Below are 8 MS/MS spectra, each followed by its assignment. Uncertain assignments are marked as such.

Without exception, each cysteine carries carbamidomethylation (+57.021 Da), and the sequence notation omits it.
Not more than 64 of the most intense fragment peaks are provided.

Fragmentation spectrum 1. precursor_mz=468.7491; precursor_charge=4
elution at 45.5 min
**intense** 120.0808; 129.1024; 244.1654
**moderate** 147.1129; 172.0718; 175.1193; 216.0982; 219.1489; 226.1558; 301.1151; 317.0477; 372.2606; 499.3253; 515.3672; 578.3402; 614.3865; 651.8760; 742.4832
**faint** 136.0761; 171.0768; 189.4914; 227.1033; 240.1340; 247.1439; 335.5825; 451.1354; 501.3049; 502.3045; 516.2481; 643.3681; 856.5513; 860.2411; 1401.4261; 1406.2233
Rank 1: no confident match

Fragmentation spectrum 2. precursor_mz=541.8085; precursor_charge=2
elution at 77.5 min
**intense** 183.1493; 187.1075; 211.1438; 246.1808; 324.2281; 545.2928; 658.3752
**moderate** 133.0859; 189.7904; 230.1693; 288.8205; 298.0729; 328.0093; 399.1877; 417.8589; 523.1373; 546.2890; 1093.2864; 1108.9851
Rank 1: DVPLLPSDVK [probable, 85%]
Calculated monoisotopic mass: 1081.6019 Da
Mass error: +0.5 ppm
Annotated peaks: 246.1808 = y2, 545.2928 = y5, 658.3752 = y6, 187.1075 = a2, 324.2281 = int. PLL, 399.1877 = int. PSDV

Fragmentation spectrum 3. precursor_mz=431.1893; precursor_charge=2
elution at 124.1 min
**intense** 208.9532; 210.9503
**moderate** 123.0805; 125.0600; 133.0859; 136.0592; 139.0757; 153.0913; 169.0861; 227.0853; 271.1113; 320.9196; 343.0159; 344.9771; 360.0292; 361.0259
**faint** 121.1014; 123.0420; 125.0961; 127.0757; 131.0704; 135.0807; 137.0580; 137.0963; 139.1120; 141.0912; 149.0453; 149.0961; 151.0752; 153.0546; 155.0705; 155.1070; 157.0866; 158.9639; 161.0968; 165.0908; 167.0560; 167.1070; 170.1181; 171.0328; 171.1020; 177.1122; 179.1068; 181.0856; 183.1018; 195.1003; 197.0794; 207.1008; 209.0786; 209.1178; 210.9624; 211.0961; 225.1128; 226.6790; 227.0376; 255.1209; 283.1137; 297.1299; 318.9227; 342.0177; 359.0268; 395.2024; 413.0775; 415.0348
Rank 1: none found

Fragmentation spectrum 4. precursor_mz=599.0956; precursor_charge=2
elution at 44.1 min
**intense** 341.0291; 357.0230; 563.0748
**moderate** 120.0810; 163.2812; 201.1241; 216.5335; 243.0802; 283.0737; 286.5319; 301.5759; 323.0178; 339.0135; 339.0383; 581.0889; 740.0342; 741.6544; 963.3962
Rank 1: unknown

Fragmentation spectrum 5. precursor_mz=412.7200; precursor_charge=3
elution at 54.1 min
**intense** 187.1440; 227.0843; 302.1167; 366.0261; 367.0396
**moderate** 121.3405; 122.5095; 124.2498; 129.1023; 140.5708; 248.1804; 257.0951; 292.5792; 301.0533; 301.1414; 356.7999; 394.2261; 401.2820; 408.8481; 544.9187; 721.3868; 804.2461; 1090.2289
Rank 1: unassigned

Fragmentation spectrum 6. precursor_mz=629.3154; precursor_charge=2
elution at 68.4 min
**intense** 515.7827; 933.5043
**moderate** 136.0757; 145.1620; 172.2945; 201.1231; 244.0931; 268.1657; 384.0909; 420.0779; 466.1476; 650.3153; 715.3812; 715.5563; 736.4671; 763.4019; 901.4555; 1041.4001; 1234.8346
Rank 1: GADIDALCVAPR [likely, 80%]
Annotated peaks: 715.3812 = y6, 901.4555 = y8, 244.0931 = b3

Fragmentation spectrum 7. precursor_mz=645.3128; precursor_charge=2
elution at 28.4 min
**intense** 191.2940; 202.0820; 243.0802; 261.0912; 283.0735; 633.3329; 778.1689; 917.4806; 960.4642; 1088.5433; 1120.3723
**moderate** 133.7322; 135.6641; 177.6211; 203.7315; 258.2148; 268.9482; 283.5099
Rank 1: no peptide assigned

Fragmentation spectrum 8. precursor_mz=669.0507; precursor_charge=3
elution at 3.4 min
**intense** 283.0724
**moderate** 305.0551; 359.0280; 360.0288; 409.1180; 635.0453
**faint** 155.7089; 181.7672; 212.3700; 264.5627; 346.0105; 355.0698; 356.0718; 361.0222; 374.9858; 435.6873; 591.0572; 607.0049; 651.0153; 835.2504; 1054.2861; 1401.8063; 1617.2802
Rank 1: no confident match

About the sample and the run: The specimen is from Homo sapiens. LNCaP nuclear lysates treated with RNA ligands; SPROX, TPP or triple helix pulldown; iFASP digestion, TMT 16-plex labelling, offline C18 cleanup; LC-MS/MS on Orbitrap Exploris 480. Sample details: strain: LNCaP; material: nuclear lysate. Cleavage enzyme: trypsin. These are HCD spectra acquired on Orbitrap Exploris 480.